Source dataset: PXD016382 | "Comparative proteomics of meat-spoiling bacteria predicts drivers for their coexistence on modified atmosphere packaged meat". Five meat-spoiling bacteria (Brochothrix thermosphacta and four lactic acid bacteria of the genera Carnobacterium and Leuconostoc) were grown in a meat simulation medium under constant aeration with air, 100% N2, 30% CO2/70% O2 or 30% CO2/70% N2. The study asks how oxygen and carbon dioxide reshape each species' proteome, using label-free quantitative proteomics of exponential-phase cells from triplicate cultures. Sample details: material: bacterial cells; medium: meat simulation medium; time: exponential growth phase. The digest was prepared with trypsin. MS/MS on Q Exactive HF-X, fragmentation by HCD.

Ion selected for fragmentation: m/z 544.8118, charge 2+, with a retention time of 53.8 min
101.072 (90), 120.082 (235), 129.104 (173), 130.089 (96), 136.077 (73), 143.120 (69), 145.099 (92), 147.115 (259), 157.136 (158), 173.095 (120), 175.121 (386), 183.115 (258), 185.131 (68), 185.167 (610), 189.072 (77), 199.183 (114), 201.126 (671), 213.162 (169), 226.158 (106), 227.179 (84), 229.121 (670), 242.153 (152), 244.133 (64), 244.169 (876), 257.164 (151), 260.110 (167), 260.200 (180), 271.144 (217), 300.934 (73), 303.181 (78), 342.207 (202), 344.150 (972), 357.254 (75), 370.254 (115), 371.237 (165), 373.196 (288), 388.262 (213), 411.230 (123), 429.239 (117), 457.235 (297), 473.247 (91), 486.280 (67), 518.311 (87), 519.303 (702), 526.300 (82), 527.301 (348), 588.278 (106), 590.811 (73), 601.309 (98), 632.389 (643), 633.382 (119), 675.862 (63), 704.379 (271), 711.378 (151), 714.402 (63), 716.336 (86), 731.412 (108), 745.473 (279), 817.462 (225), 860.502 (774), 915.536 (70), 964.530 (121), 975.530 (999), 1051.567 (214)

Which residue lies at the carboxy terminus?
K, lysine.

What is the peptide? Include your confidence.
IDDLLMQIK
How sure: very strong, 99%
Also possible: none

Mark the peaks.
Q immonium	101.072
y1-H2O	129.104
y1-NH3	130.089
y1	147.115
int(LL-CO)	199.183
a2	201.126
int(LL)	227.179
b2	229.121
int(QI)	242.153
int(MQ)	260.110
y2	260.200
int(DLL)	342.207
b3	344.150
y3-NH3	371.237
int(LMQ)	373.196
y3	388.262
a4	429.239
b4	457.235
int(DLLM)	473.247
int(LLMQ)	486.280
y4	519.303
y5	632.389
y6	745.473
y7	860.502
y8	975.530